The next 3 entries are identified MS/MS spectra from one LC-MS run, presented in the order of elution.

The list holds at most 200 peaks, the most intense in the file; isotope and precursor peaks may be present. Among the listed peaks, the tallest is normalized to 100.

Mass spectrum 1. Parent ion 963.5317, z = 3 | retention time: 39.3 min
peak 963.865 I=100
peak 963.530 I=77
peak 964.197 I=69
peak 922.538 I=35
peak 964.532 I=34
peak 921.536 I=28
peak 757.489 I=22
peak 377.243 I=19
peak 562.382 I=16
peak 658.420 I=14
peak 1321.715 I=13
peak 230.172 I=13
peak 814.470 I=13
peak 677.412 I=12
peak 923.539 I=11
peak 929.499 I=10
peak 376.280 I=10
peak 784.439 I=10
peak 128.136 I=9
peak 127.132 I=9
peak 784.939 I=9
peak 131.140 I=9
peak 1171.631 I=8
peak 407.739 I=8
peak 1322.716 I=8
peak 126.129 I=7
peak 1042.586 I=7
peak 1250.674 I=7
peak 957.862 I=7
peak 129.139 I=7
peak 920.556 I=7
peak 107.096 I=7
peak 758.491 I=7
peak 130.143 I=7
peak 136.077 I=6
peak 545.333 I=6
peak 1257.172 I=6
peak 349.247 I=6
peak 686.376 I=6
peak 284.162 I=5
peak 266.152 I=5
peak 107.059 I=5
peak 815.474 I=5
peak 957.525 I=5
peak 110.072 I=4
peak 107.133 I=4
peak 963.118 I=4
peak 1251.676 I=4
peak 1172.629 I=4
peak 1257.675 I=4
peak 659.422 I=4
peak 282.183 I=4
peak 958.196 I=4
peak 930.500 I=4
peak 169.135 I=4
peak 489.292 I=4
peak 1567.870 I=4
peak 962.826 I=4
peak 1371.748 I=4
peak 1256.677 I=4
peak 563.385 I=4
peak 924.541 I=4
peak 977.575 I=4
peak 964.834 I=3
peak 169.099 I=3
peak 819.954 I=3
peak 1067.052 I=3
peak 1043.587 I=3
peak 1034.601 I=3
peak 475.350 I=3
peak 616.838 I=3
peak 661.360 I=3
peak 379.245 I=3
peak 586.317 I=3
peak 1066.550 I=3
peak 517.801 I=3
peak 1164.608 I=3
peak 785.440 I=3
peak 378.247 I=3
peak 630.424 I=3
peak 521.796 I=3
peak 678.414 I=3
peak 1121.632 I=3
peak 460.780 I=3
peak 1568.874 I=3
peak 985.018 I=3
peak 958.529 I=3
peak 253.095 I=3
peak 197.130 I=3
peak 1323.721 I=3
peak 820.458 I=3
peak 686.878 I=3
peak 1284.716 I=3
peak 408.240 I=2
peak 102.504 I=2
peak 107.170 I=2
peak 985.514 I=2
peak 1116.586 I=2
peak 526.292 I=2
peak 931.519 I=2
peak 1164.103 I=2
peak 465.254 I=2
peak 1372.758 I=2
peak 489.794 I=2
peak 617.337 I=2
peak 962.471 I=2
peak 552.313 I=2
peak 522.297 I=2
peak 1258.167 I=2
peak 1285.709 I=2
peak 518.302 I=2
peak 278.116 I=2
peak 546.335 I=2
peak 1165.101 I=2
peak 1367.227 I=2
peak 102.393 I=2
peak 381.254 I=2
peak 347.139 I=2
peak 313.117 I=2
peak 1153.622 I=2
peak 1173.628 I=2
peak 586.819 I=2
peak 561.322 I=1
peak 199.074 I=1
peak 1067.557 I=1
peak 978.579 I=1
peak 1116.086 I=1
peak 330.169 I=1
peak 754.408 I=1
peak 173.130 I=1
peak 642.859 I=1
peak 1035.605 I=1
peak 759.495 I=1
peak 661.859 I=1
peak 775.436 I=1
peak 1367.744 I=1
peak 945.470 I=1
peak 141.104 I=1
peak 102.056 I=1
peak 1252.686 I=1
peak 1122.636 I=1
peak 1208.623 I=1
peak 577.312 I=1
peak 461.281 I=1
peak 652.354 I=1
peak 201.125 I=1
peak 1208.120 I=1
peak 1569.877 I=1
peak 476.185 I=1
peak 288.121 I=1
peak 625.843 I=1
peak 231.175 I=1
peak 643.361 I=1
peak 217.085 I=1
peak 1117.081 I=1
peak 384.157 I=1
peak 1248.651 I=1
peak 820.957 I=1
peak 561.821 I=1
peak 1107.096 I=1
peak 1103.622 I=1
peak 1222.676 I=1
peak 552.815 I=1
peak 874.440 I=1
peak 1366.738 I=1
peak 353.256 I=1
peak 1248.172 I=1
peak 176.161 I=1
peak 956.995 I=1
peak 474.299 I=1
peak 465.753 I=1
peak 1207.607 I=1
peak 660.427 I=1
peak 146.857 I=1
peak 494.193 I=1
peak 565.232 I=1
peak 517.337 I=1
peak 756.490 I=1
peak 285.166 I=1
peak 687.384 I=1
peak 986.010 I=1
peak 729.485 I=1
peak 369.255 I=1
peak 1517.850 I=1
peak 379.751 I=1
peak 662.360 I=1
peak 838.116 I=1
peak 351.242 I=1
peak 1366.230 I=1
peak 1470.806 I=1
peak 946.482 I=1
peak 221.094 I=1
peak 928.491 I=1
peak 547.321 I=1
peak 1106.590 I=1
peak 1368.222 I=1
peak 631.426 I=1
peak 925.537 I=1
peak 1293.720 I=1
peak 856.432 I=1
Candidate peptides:
* (tmt)-FPAIVYGGSEAPVSIELDHDSVK(tmt)	very high
Mods: a TMT 6/10/11-plex tag on the N-terminus and a TMT 6/10/11-plex tag on K23
Explained intensity: 81%
Precursor neutral mass: 2887.573 Da
Order taken from the database: none
Identified fragments:
ion	m/z
y1	376.280
y2	475.350
y3	562.382
y4	677.412
y5	814.470
y5++	407.739
y6	929.499
y6++	465.254
y7	1042.586
y7++	521.796
y8	1171.631
y8++	586.317
y9	1284.716
y9++	642.859
y10	1371.748
y10++	686.376
y11	1470.806
y12	1567.870
y12++	784.439
y13++	819.954
y17++	985.018
y18++	1066.550
y19++	1116.086
y22++	1256.677
y22+++	838.116
b1	377.243
b2	474.299
b3	545.333
b4	658.420
b5	757.489
b6	920.556
b7	977.575
b8	1034.601
b9	1121.632
b10	1250.674
b11	1321.715
b13	1517.850
b19++	1106.590
b20++	1164.103
y8-H2O	1153.622
y8-H2O++	577.312
y12-H2O++	775.436
y22-NH3++	1248.172
b9-H2O	1103.622
a1	349.247
a3	517.337
a4	630.424
a10	1222.676
a11	1293.720
precursor-H2O+++	957.525
precursor+++	963.530
int PA-CO	141.104
int PA	169.099
int PV-CO	169.135
int SI-CO	173.130
int PV	197.130
int SE-H2O	199.074
int SI	201.125
int SE	217.085
int YG	221.094
int DH	253.095
int PVS-H2O	266.152
int YGG	278.116
int PAI	282.183
int PVS	284.162
int SEA	288.121
int SIE	330.169
int PAIV	381.254
int PVSIE	526.292
imm. E	102.056
imm. H	110.072
imm. Y	136.077
intact tag	230.172
reporter ion	126.129
reporter ion	127.132
reporter ion	128.136
reporter ion	129.139
reporter ion	130.143
reporter ion	131.140
intact tag 13C	231.175
int PVS 13C	285.166
b1 13C	378.247
y5++ 13C	408.240
y6++ 13C	465.753
y7++ 13C	522.297
b3 13C	546.335
y3 13C	563.385
y8++ 13C	586.819
a4 13C	631.426
y9++ 13C	643.361
b4 13C	659.422
b4 13C2	660.427
y4 13C	678.414
y10++ 13C	686.878
y10++ 13C2	687.384
b5 13C	758.491
b5 13C2	759.495
y12++ 13C	784.939
y12++ 13C2	785.440
y5 13C	815.474
y13++ 13C	820.458
y13++ 13C2	820.957
y6 13C	930.500
precursor-H2O+++ 13C	957.862
precursor-H2O+++ 13C2	958.196
precursor-H2O+++ 13C3	958.529
precursor+++ 13C	963.865
precursor+++ 13C2	964.197
precursor+++ 13C3	964.532
b7 13C	978.579
y17++ 13C	985.514
y17++ 13C2	986.010
b8 13C	1035.605
y7 13C	1043.587
y18++ 13C	1067.052
y18++ 13C2	1067.557
b19++ 13C	1107.096
y19++ 13C	1116.586
y19++ 13C2	1117.081
b9 13C	1122.636
b20++ 13C	1164.608
b20++ 13C2	1165.101
y8 13C	1172.629
y8 13C2	1173.628
b10 13C	1251.676
b10 13C2	1252.686
y22++ 13C	1257.172
y22++ 13C2	1257.675
y22++ 13C3	1258.167
y9 13C	1285.709
b11 13C	1322.716
b11 13C2	1323.721
y10 13C	1372.758
y12 13C	1568.874
y12 13C2	1569.877

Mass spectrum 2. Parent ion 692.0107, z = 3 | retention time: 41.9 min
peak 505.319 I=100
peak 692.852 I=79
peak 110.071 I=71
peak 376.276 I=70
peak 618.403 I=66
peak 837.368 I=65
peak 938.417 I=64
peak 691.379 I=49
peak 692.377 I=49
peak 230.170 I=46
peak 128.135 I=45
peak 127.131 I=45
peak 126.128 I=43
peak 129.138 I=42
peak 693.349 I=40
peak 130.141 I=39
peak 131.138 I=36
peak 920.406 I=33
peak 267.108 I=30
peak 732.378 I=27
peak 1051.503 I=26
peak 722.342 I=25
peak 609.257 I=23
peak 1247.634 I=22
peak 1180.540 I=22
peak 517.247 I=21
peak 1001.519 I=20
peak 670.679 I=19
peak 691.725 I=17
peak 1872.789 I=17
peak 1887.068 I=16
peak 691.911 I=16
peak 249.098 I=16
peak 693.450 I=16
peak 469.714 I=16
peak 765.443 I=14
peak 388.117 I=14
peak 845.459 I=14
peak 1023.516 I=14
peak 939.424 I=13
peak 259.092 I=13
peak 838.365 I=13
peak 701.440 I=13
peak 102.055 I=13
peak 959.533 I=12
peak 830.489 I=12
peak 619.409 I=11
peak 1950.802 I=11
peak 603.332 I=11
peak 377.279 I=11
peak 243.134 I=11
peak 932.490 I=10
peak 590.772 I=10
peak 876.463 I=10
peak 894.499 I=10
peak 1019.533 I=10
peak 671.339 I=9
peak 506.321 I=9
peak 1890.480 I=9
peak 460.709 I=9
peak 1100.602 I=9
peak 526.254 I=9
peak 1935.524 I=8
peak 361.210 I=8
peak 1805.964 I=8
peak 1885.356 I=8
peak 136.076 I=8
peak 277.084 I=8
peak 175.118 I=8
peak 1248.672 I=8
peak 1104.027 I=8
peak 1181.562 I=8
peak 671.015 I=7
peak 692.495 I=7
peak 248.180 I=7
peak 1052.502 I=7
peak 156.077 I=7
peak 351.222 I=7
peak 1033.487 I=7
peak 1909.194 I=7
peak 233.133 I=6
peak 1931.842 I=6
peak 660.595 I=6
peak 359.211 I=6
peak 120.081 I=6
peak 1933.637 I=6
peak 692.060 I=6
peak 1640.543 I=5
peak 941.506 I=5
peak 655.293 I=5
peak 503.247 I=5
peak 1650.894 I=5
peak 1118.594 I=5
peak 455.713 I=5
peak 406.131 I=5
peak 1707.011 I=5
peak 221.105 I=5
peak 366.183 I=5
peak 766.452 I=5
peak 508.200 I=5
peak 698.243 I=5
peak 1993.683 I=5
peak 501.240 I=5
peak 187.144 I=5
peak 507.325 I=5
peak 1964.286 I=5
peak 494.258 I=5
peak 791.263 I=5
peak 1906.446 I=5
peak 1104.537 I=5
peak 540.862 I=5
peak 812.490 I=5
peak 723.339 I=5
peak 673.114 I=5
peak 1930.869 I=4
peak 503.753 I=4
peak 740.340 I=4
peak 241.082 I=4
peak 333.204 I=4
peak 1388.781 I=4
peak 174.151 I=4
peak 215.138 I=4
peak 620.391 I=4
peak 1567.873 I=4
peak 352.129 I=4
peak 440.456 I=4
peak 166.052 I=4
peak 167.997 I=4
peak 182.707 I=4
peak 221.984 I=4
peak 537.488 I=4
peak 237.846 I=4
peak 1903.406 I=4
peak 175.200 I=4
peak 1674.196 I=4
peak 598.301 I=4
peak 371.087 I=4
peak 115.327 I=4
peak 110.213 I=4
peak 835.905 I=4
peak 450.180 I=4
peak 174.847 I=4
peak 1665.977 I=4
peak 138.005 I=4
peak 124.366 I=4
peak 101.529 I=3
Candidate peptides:
* [+229.1629]-EC[+45.9877]TLDTLEEM[+15.9949]LEK[+229.1629]	high
Precursor neutral mass: 2073.010 Da
Identified fragments:
ion	m/z
y1	376.276
y2	505.319
y3	618.403
y4	765.443
y6	1023.516
b1	359.211
b3	609.257
b4	722.342
b5	837.368
b6	938.417
b7	1051.503
b8	1180.540
y4-CH4SO	701.440
y5-H2O	876.463
y7-H2O	1118.594
b6-H2O	920.406
b7-H2O	1033.487
precursor-CH4SO+++	670.679
int TL-CO	187.144
int TL	215.138
int EE-H2O	241.082
int LE	243.134
int EE	259.092
int EM[+15.9949]	277.084
int EEM[+15.9949]-H2O	388.117
int EEM[+15.9949]	406.131
imm. E	102.055
intact tag	230.170
reporter ion	126.128
reporter ion	127.131
reporter ion	128.135
reporter ion	129.138
reporter ion	130.141
reporter ion	131.138
y1 13C	377.279
y2 13C	506.321
y2 13C2	507.325
y3 13C	619.409
precursor-CH4SO+++ 13C	671.015
b4 13C	723.339
y4 13C	766.452
b5 13C	838.365
b6 13C	939.424
b7 13C	1052.502

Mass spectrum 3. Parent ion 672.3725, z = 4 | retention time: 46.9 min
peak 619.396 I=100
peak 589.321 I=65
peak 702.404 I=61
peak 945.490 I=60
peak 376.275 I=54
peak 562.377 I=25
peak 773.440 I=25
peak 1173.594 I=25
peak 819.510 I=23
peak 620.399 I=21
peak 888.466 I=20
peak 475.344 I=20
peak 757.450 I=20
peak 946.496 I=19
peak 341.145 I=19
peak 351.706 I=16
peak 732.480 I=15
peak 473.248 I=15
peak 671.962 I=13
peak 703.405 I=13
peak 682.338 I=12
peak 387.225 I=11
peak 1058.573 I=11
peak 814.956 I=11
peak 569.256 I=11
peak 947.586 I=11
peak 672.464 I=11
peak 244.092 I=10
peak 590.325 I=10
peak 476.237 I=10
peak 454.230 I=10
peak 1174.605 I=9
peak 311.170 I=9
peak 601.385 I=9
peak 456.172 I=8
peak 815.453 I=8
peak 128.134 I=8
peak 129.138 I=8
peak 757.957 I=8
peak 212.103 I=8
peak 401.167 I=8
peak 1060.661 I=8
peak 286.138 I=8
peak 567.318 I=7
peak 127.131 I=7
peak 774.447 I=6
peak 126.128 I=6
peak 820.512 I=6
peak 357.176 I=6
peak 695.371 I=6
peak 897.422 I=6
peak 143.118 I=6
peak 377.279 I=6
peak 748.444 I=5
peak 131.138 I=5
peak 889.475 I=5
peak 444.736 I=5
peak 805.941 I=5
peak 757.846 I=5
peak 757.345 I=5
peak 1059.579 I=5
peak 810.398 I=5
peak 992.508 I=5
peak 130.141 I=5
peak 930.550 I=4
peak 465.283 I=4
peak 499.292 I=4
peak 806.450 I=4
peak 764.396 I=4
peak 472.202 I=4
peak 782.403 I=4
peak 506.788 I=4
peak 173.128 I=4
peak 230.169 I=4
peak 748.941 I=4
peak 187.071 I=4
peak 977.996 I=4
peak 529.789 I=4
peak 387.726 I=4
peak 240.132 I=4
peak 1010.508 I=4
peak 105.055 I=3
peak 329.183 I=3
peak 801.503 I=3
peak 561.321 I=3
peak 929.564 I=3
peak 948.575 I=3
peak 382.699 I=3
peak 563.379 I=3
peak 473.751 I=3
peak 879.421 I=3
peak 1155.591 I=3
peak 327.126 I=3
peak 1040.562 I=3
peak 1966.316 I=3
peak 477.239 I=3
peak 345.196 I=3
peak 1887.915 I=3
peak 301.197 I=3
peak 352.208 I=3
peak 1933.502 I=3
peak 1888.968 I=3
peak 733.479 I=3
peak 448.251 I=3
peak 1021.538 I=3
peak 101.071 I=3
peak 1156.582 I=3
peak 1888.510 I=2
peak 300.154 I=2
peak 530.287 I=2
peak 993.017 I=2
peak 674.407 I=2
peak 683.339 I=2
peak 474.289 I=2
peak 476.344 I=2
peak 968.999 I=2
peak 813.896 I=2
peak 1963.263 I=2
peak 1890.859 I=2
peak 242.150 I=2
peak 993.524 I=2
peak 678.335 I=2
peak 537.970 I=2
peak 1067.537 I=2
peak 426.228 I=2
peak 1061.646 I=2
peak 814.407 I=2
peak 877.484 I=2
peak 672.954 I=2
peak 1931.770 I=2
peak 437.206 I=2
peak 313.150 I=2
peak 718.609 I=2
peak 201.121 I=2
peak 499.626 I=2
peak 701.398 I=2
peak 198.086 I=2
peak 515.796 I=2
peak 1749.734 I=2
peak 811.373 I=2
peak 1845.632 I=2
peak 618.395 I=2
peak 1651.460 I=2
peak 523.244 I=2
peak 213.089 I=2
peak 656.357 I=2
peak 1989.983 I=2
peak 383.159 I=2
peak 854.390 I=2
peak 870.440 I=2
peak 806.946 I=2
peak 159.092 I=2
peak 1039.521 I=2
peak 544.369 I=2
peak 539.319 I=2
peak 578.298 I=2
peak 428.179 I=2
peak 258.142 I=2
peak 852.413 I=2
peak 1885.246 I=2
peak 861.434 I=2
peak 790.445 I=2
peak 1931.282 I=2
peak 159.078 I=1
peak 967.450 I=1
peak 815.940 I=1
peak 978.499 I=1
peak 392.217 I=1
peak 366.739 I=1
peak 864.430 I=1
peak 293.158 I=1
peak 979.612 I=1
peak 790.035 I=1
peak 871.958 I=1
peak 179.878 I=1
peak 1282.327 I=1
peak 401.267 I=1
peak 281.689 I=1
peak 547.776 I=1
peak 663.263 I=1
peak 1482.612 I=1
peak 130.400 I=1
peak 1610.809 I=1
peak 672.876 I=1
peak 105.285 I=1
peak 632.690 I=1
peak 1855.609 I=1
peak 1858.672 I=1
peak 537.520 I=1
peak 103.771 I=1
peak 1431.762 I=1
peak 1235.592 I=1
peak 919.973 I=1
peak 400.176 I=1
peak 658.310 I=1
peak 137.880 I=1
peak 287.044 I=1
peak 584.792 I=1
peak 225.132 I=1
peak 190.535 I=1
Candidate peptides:
* (tmt)-DMLIADGIDPNELLQSLGSVK(tmt)	high
Mods: a TMT 6/10/11-plex tag on the N-terminus and a TMT 6/10/11-plex tag on K21
Explained intensity: 69%
Precursor neutral mass: 2685.461 Da
Order taken from the database: P10-L13
Identified fragments:
ion	m/z
y1	376.275
y2	475.344
y3	562.377
y3++	281.689
y4	619.396
y5	732.480
y6	819.510
y7++	474.289
y8	1060.661
y13++	814.956
b1	345.196
b2	476.237
b3	589.321
b4	702.404
b5	773.440
b6	888.466
b7	945.490
b8	1058.573
b9	1173.594
y3-H2O	544.369
y4-H2O	601.385
y4-H2O++	301.197
y6-H2O	801.503
y7-H2O	929.564
y7-NH3	930.550
y7-H2O++	465.283
y12-H2O++	748.444
b8-H2O	1040.562
b9-H2O	1155.591
a3	561.321
a4	674.407
int AD-CO	159.078
int SL-CO	173.128
int AD	187.071
int SL	201.121
int PN	212.103
int DP	213.089
int LQ	242.150
int NE	244.092
int DGI	286.138
int IAD	300.154
int LQS-H2O	311.170
int LQS	329.183
int PNE	341.145
int NEL	357.176
int DGID	401.167
int PNEL	454.230
int DPNE	456.172
int PNELLQ	695.371
imm. Q	101.071
intact tag	230.169
reporter ion	126.128
reporter ion	127.131
reporter ion	128.134
reporter ion	129.138
reporter ion	130.141
reporter ion	131.138
y1 13C	377.279
y2 13C	476.344
b2 13C	477.239
y3 13C	563.379
b3 13C	590.325
y4 13C	620.399
b4 13C	703.405
y5 13C	733.479
y12-H2O++ 13C	748.941
b5 13C	774.447
y13++ 13C	815.453
y6 13C	820.512
b6 13C	889.475
b7 13C	946.496
b8 13C	1059.579
b9 13C	1174.605

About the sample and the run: The enzyme used for digestion was trypsin. Ions fragmented via HCD.